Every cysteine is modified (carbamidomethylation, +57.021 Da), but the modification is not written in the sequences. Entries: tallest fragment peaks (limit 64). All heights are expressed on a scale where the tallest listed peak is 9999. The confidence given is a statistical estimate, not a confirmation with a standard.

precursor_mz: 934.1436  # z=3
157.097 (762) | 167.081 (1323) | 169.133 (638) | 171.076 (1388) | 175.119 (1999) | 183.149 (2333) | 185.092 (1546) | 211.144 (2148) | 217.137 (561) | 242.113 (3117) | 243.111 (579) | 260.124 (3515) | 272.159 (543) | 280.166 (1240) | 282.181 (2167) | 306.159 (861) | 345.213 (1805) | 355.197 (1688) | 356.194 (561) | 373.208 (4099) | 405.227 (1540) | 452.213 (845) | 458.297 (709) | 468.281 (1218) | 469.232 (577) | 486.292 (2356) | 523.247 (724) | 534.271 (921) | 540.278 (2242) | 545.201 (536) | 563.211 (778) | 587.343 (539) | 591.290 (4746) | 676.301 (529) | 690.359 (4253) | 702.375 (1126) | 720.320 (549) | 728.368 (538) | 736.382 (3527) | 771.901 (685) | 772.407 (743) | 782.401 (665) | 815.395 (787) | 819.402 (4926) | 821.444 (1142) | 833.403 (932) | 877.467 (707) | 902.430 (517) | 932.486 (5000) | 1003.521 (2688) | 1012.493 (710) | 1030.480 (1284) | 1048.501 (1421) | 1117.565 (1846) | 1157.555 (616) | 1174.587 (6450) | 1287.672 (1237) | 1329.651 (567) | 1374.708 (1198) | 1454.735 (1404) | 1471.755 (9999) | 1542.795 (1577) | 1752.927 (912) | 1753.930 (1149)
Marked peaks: 175.119 -> y1, 306.159 -> y2, 405.227 -> y3, 534.271 -> y4, 591.290 -> y5, 690.359 -> y6, 819.402 -> y7, 932.486 -> y8, 1003.521 -> y9, 1117.565 -> y10, 1174.587 -> y11, 1287.672 -> y12, 1374.708 -> y13, 1471.755 -> y14, 736.382 -> y14++, 1542.795 -> y15, 771.901 -> y15++, 1752.927 -> y17, 260.124 -> b3, 373.208 -> b4, 486.292 -> b5, 587.343 -> b6, 833.403 -> b8, 1048.501 -> b10, 1157.555 -> y11-NH3, 1454.735 -> y14-NH3, 171.076 -> b2-H2O, 242.113 -> b3-H2O, 355.197 -> b4-H2O, 468.281 -> b5-H2O, 815.395 -> b8-H2O, 902.430 -> b9-H2O, 1030.480 -> b10-H2O, 345.213 -> a4, 458.297 -> a5, 157.097 -> int VG, 167.081 -> int PS-H2O, 183.149 -> int PL-CO, 185.092 -> int PS, 211.144 -> int PL, 272.159 -> int SAL, 282.181 -> int PLA, 356.194 -> int LGNA, 540.278 -> int PSLGNA, 772.407 -> y15++ isotope, 1753.930 -> y17 isotope
What it could be:
1) TSALITDMSQPLAPSLGNALEVGEVMR (near certain)
Mods: none
Theoretical neutral mass: 2799.4147 Da
Mass error: -2.0 ppm
Backbone bonds with an ion: 21 of 26
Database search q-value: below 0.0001
Source protein: Thymidine phosphorylase (deoA, Q5LPB9)
Residues: 231-257
Taxon: Ruegeria pomeroyi
Precursor neutral mass: 2799.409 Da

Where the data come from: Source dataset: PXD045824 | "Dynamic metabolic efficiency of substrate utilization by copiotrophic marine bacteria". The study's record names Alteromonas macleodii and Ruegeria pomeroyi DSS-3. The sample: strain: DSS-3; material: cells; medium: glucose + acetate. For digestion, trypsin was used. The instrument in this experiment was Orbitrap Fusion.